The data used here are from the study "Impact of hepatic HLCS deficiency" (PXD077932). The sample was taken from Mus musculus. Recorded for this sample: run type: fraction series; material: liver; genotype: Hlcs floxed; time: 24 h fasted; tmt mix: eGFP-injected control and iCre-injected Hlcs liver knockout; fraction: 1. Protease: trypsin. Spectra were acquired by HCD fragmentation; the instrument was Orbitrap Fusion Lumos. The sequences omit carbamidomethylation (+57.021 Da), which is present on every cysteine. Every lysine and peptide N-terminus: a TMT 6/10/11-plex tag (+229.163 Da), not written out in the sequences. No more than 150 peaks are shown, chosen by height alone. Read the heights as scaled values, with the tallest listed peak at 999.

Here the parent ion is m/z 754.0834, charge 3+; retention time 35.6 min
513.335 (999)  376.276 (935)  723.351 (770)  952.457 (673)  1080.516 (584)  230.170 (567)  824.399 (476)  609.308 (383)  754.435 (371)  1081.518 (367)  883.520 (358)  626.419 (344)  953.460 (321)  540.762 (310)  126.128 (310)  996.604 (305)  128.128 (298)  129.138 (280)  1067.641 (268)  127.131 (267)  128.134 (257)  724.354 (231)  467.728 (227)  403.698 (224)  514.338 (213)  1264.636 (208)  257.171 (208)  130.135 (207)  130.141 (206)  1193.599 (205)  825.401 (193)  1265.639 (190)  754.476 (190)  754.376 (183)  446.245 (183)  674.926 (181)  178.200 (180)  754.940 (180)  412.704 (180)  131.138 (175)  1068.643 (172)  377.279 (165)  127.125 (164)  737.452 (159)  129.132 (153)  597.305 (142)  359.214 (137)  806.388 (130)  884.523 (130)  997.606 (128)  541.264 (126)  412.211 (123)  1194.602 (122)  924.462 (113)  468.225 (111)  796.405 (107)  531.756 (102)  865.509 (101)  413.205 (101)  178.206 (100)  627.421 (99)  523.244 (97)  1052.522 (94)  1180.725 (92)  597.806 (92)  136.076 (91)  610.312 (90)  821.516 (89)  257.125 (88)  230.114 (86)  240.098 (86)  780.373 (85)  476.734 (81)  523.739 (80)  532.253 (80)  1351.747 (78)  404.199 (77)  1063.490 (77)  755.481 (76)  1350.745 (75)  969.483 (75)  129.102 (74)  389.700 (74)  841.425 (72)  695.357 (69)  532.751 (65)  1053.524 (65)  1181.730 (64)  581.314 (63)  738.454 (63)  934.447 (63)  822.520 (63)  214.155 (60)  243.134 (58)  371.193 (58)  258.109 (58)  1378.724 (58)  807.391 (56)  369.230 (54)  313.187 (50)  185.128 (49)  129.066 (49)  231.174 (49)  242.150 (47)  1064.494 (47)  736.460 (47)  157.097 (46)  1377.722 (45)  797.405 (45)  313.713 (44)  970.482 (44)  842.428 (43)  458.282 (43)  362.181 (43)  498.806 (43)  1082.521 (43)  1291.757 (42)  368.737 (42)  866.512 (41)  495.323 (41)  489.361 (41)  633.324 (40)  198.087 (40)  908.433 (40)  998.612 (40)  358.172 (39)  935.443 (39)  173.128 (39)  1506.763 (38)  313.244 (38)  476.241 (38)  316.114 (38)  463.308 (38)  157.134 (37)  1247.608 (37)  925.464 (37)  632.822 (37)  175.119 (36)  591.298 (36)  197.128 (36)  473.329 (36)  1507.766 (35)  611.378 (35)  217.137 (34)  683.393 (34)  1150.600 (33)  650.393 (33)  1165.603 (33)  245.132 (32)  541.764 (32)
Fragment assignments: 376.276 y1, 513.335 y2, 257.171 y2²⁺, 626.419 y3, 313.713 y3²⁺, 883.520 y5, 996.604 y6, 498.806 y6²⁺, 1067.641 y7, 1180.725 y8, 359.214 b1, 446.245 b2, 609.308 b3, 723.351 b4, 824.399 b5, 952.457 b6, 1080.516 b7, 1193.599 b8, 1264.636 b9, 1377.722 b10, 1506.763 b11, 495.323 y2-H2O, 737.452 y4-NH3, 369.230 y4-NH3²⁺, 865.509 y5-H2O, 1291.757 y9-NH3, 591.298 b3-H2O, 806.388 b5-H2O, 934.447 b6-H2O, 1063.490 b7-NH3, 1247.608 b9-NH3, 581.314 a3, 695.357 a4, 796.405 a5, 924.462 a6, 1052.522 a7, 1165.603 a8, 157.134 int(LA-CO), 185.128 int(LA), 214.155 int(QL-CO), 230.114 int(TQ), 240.098 int(EQ-H2O), 242.150 int(QL), 243.134 int(LE), 257.125 int(QQ), 258.109 int(EQ), 313.187 int(QLA), 358.172 int(TQQ), 371.193 int(LEQ), 136.076 imm Y, 230.170 whole tag, 126.128 tag reporter, 127.125 tag reporter, 127.131 tag reporter, 128.128 tag reporter, 128.134 tag reporter, 129.132 tag reporter, 129.138 tag reporter, 130.135 tag reporter, 130.141 tag reporter, 131.138 tag reporter, 231.174 whole tag+i, 377.279 y1+i, 514.338 y2+i, 610.312 b3+i, 627.421 y3+i, 724.354 b4+i, 738.454 y4-NH3+i, 797.405 a5+i, 807.391 b5-H2O+i, 825.401 b5+i, 866.512 y5-H2O+i, 884.523 y5+i, 925.464 a6+i, 935.443 b6-H2O+i, 953.460 b6+i, 997.606 y6+i, 998.612 y6+2i, 1053.524 a7+i, 1064.494 b7-NH3+i, 1068.643 y7+i, 1081.518 b7+i, 1082.521 b7+2i, 1181.730 y8+i, 1194.602 b8+i, 1265.639 b9+i, 1378.724 b10+i, 1507.766 b11+i
Assignment: ESYNTQQLALEQLHK
Certainty: 0.99
Could also be: nothing close
Theoretical neutral mass: 2259.2265 Da
Error: +0.8 ppm
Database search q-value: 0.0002